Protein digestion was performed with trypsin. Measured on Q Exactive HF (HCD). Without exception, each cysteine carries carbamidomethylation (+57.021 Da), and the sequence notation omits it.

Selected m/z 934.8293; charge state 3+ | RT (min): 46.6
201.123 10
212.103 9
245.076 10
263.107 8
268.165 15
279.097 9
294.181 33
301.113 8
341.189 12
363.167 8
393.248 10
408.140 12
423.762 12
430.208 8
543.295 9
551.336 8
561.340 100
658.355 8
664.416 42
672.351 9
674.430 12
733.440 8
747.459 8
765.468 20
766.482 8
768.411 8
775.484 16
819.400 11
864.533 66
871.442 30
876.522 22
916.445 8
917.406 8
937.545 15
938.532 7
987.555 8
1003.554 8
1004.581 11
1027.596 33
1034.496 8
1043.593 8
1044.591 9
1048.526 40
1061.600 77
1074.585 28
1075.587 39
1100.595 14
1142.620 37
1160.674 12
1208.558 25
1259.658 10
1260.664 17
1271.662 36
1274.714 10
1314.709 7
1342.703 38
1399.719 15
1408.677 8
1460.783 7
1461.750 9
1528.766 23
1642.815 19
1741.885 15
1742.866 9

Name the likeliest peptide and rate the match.
(ac)-AARPLITVYDEAGENVGQTTLPAVFK - 99%

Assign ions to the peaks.
201.123  int(TV)
245.076  int(DE)
268.165  int(PAV)
279.097  int(YD)
294.181  y2
301.113  int(GEN)
341.189  b3
393.248  y3
408.140  int(YDE)
423.762  b8-H2O++
551.336  b5
561.340  y5
664.416  b6
674.430  y6
747.459  b7-H2O
765.468  b7
775.484  y7
864.533  b8
871.442  b16++
876.522  y8
987.555  y9-NH3
1004.581  y9
1027.596  b9
1043.593  y10-H2O
1044.591  y10-NH3
1061.600  y10
1142.620  b10
1160.674  y11
1271.662  b11
1274.714  y12
1314.709  a12
1342.703  b12
1399.719  b13
1460.783  y14
1528.766  b14
1642.815  b15
1741.885  b16

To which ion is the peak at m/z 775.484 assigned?
Assignment for m/z 775.484: y7, i.e. the last 7 residues (TLPAVFK), charge 1+.

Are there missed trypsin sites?
Missed cleavages: none.

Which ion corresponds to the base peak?
That's y5 at m/z 561.340, in other words the last 5 residues (PAVFK), charge 1+.